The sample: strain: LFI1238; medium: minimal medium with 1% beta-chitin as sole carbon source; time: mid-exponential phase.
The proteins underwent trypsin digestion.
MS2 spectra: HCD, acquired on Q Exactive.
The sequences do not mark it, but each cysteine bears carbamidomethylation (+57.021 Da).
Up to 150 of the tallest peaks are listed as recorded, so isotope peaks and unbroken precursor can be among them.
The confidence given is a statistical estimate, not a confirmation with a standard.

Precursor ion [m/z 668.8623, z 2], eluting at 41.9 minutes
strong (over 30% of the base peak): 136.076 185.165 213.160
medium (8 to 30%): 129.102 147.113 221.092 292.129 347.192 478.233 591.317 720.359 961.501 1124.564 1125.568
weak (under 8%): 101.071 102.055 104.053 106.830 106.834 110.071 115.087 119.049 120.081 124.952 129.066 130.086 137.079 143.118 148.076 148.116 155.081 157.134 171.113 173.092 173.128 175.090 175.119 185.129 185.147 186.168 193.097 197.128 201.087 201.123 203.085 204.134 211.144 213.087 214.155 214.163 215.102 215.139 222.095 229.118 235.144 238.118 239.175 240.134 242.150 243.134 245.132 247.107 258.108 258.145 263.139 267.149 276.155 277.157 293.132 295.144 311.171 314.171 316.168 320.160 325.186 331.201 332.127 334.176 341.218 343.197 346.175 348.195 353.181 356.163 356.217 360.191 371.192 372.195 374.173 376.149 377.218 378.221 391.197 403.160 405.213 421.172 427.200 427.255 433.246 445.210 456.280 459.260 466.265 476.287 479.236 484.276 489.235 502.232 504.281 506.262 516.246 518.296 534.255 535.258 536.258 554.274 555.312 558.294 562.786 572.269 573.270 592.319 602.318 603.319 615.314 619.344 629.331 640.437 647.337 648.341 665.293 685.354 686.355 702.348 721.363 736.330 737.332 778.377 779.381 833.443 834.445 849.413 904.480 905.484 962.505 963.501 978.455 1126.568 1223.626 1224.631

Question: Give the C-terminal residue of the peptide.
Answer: Lysine, K.

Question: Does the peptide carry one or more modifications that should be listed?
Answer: No, there is none to report.

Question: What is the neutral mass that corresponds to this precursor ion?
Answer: Neutral mass = 2 × (m/z − 1.00728) = 1335.710 Da.

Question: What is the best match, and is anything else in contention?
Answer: IVYGALELMAEK 99%

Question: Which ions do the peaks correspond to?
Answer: 185.165 a2 | 136.076 Y immonium | 213.160 b2 | 221.092 internal YG | 1124.564 y10 | 292.129 internal YGA | 961.501 y9 | 478.233 y4 | 347.192 y3 | 1125.568 y10 13C | 591.317 y5 | 147.113 y1 | 129.102 y1-H2O | 720.359 y6 | 186.168 a2 13C | 833.443 y7 | 243.134 internal LE | 962.505 y9 13C | 235.144 internal VY-CO | 258.145 y2-H2O | 242.150 internal GAL | 276.155 y2 | 371.192 internal GALE | 904.480 y8 | 193.097 internal YG-CO | 214.163 b2 13C | 130.086 y1-NH3 | 834.445 y7 13C | 137.079 Y immonium 13C | 185.129 internal AL | 721.363 y6 13C | 157.134 internal AL-CO | 405.213 internal YGAL | 356.217 internal LEL | 445.210 internal ELMA | 592.319 y5 13C | 905.484 y8 13C | 479.236 y4 13C | 102.055 E immonium | 314.171 internal ALE | 1126.568 y10 13C2 | 245.132 internal LM | 320.160 internal VYG | 201.087 internal AE | 332.127 internal MAE | 104.053 M immonium | 356.163 internal ELM-H2O | 391.197 internal VYGA | 222.095 internal YG 13C | 702.348 y6-H2O | 293.132 internal YGA 13C | 203.085 internal MA | 348.195 y3 13C | 433.246 b4 | 374.173 internal ELM | 427.255 internal ALEL | 263.139 internal VY | 215.139 internal LE-CO | 316.168 internal LMA | 173.092 internal AE-CO | 504.281 b5 | 101.071 internal GA-CO | 476.287 a5 | 1223.626 y11 | 1224.631 y11 13C | 129.066 internal GA | 963.501 y9 13C2 | 277.157 y2 13C | 554.274 y10-NH3^2 | 372.195 internal GALE 13C | 562.786 y10^2 | 148.116 y1 13C | 175.090 internal MA-CO

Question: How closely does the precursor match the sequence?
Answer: The theoretical value, m/z 668.8627, yields a relative error of -0.6 ppm.

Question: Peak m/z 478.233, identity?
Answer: mz=478.233; ion=y4; description=the last 4 residues (MAEK), charge 1+